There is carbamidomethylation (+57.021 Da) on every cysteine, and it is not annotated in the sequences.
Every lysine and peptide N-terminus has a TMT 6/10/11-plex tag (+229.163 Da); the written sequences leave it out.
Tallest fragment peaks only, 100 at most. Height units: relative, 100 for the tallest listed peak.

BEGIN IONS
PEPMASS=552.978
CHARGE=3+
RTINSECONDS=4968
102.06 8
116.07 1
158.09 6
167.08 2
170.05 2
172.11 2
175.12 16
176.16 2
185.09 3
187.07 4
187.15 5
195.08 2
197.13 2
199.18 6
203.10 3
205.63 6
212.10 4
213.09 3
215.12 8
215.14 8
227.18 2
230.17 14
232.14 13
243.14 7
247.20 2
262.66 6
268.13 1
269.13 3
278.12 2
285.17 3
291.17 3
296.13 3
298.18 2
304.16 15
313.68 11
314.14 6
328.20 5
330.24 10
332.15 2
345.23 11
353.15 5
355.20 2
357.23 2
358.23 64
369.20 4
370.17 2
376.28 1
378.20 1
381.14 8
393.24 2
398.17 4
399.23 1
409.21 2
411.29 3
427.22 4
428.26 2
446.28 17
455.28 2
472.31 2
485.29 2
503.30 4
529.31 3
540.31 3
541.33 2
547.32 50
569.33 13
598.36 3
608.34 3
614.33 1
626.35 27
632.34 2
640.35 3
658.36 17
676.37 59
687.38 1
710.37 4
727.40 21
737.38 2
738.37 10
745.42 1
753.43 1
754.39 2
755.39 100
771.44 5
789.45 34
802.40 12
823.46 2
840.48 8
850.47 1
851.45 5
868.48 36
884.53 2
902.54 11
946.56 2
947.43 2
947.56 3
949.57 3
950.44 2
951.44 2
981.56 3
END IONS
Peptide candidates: {"QPNGELLETTIGR": "99%"}
Mods: only the fixed ones; Molecular formula: C68[13C]4H122N19[15N]O24; Measured neutral mass: 1655.912 Da
Annotated peaks: 102.06 (E immonium) | 158.09 (y1-NH3) | 175.12 (y1) | 185.09 (internal-TT-H2O) | 187.07 (internal-GE) | 187.15 (internal-TI-CO) | 197.13 (internal-TI-H2O) | 199.18 (internal-LL-CO) | 203.10 (internal-TT) | 212.10 (internal-PN) | 215.12 (y2-NH3) | 215.14 (internal-TI) | 227.18 (internal-LL) | 230.17 (tag ion) | 232.14 (y2) | 243.14 (internal-EL) | 269.13 (internal-PNG) | 314.14 (internal-ETT-H2O) | 328.20 (y3-NH3) | 330.24 (a1) | 332.15 (internal-ETT) | 345.23 (y3) | 358.23 (b1) | 398.17 (internal-PNGE) | 428.26 (y4-H2O) | 446.28 (y4) | 455.28 (b2) | 529.31 (y5-H2O) | 541.33 (a3) | 547.32 (y5) | 569.33 (b3) | 598.36 (a4) | 608.34 (b4-H2O) | 626.35 (b4) | 658.36 (y6-H2O) | 676.37 (y6) | 727.40 (a5) | 737.38 (b5-H2O) | 738.37 (b5-NH3) | 755.39 (b5) | 771.44 (y7-H2O) | 789.45 (y7) | 840.48 (a6) | 850.47 (b6-H2O) | 851.45 (b6-NH3) | 868.48 (b6) | 884.53 (y8-H2O) | 902.54 (y8) | 981.56 (b7)

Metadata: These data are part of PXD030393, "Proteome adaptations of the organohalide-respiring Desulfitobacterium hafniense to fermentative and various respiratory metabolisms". organism=Desulfitobacterium hafniense DCB-2. Sample details: strain: DCB-2; material: cells; extract: OFF-Gel peptide fraction; fraction: 02. Protease: trypsin. Acquired on Orbitrap Fusion Lumos with HCD.